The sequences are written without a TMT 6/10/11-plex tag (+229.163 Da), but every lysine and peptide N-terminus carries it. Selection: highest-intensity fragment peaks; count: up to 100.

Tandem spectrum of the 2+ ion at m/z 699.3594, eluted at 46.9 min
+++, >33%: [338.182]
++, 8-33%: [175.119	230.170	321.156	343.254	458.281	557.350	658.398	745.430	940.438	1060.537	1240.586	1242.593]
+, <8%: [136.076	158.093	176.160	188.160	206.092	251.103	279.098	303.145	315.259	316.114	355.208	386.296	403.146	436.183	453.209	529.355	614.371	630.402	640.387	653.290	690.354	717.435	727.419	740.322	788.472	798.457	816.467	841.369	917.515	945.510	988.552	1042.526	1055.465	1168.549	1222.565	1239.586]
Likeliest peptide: LDVTSAEDYR, probability 99%
Mods: only the fixed ones | Calculated monoisotopic mass: 1396.7037 Da | Matched intensity: 89% | Order not fixed by the main ion series: none
Fragment annotation:
mz,ion
136.08,imm Y
158.09,y1-NH3
175.12,y1
230.17,tag ion
251.10,int(DY-CO)
279.10,int(DY)
315.26,a1
316.11,int(AED)
321.16,y2-NH3
338.18,y2
343.25,b1
403.15,int(SAED)
436.18,y3-NH3
453.21,y3
458.28,b2
529.36,a3
557.35,b3
630.40,a4
640.39,b4-H2O
653.29,y5
658.40,b4
690.35,prec-H2O 2+
717.44,a5
727.42,b5-H2O
740.32,y6
745.43,b5
788.47,a6
798.46,b6-H2O
816.47,b6
841.37,y7
917.52,a7
940.44,y8
945.51,b7
1042.53,b8-H2O
1055.47,y9
1060.54,b8

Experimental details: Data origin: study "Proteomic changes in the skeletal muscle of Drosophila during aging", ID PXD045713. The sample is from Drosophila melanogaster. The study asks how the skeletal muscle proteome of Drosophila changes with age, as part of work on the ubiquitin-conjugating enzyme UBE2D/eff in proteostasis. Thoraces from young (1-week) and old (8-week) male w1118 flies (5 biological replicates each) were TMT-labelled, pooled and fractionated, so every run holds all samples. The sample: run type: fraction series; strain: w1118; material: thorax (skeletal muscle), male; mixed conditions: age 1 week and 8 weeks; fraction: 7. The proteins had been digested by trypsin. For these measurements the instrument was Orbitrap Fusion and fragmentation was done by HCD.